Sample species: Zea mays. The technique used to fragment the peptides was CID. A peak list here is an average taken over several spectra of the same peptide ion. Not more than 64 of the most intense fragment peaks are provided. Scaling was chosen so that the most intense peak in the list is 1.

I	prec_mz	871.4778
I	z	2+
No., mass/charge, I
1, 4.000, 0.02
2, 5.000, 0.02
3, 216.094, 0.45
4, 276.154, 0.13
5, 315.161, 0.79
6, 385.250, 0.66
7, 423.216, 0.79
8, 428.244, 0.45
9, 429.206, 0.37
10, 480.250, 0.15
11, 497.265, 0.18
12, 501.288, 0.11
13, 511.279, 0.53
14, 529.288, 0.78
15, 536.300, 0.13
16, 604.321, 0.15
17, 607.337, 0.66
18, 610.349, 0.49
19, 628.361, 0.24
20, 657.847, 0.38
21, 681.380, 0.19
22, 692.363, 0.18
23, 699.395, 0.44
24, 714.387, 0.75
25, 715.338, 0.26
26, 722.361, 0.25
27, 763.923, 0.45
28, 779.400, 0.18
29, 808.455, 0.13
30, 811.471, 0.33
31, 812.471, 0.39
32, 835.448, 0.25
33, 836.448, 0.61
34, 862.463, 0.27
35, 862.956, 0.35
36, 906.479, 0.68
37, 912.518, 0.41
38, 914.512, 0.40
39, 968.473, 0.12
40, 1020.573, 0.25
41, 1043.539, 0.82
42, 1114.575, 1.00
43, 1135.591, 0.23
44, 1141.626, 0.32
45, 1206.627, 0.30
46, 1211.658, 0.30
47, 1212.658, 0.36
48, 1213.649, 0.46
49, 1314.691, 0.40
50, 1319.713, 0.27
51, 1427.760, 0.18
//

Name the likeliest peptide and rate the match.
SQVITVAHALDAIFEK [99%]

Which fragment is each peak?
y10 1114.575 | y9 1043.539 | b3 315.161 | y3 423.216 | b5 529.288 | y13 2+ 714.387 | y8 906.479 | y5 607.337 | b8 836.448 | b5-H2O 511.279 | b6-H2O 610.349 | y11 1213.649 | b2 216.094 | y14 2+ 763.923 | b4 428.244 | b7 699.395 | y12 1314.691 | y12 2+ 657.847 | precursor-NH3 2+ 862.956 | b12 1206.627 | b13 1319.713 | precursor-H2O 2+ 862.463 | y6 722.361 | y7 835.448 | b10 1020.573 | b6 628.361 | b11 1135.591 | b7-H2O 681.380 | y13 1427.760 | y4 536.300 | a8 808.455 | y2 276.154

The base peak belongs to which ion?
m/z 1114.575: y10, the last 10 residues (AHALDAIFEK), charge 1+.